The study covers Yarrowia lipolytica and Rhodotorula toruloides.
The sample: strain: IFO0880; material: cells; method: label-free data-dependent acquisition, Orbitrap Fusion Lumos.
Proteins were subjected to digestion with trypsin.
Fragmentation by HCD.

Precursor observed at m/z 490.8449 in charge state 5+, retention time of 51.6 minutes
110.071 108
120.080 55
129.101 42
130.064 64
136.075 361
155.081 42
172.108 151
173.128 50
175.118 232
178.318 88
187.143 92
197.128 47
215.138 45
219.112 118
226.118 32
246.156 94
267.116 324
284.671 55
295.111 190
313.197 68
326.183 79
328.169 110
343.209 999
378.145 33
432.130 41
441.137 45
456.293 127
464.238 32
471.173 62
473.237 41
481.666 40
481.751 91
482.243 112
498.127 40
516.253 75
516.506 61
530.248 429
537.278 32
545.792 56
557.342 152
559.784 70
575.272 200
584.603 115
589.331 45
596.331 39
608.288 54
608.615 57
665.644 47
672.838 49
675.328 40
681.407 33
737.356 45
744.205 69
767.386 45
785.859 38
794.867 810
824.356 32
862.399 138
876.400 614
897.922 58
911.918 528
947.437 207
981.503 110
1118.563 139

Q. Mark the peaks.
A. 175.118 (y1), 246.156 (y2), 343.209 (y3), 172.108 (y3^2+), 456.293 (y4), 557.342 (y5), 313.197 (b3), 596.331 (b5), 981.503 (b8), 1118.563 (b9), 559.784 (b9^2+), 672.838 (b11^2+), 737.356 (b12^2+), 794.867 (b13^2+), 530.248 (b13^3+), 876.400 (b14^2+), 584.603 (b14^3+), 911.918 (b15^2+), 608.288 (b15^3+), 947.437 (b16^2+), 665.644 (b17^3+), 326.183 (y3-NH3), 681.407 (y7-H2O), 785.859 (b13-H2O^2+), 187.143 (internal TL-CO), 197.128 (internal VP), 215.138 (internal TL), 471.173 (internal PEED), 110.071 (H immonium), 120.080 (F immonium), 136.075 (Y immonium)

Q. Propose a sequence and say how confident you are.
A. GRVPWTFHHPEEDYAATLPAR (prob. 99%)

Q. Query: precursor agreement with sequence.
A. The mass error is -1.9 ppm, as the calculated m/z is 490.8458.

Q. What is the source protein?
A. electron-transferring-flavoprotein dehydrogenase (FGENESH: predicted gene_12.135, A0A0K3CKC2, Rhodotorula toruloides), residues 552 to 572; number of other genes with the same peptide: 3.

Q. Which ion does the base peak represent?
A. The ion observed at m/z 343.209 is y3. It represents the last 3 residues (PAR), charge 1+.

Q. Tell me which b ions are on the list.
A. b3, b5, b8, b9, b11, b12, b13, b14, b15, b16 and b17.